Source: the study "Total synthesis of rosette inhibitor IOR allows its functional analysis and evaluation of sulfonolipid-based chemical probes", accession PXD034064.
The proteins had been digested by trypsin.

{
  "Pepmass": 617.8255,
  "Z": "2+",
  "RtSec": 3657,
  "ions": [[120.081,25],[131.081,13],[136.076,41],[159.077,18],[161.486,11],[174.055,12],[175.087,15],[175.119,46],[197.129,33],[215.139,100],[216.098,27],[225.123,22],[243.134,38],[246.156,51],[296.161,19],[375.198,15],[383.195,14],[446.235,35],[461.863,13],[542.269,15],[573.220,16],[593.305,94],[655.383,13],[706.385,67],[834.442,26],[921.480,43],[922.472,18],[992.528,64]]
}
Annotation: Imm-F (120.081), AS-CO internal (131.081), AS internal (159.077), y_1 (175.119), a_2 (215.139), SQ internal (216.098), b_2-H2O (225.123), b_2 (243.134), y_2 (246.156), b_3-H2O (296.161), y_3 (375.198), b_4-H2O (383.195), y_4 (446.235), y_5 (593.305), y_6 (706.385), y_7 (834.442), y_8 (921.480)
Proposed peptide: ELASQIFAEAR
Estimated confidence: 99%
Other possibilities: none
Modified residues: none; Precursor error: +0.9 ppm; Explained intensity: 72%; Cleavages seen: 9 of 10; Order taken from the database: E1-L2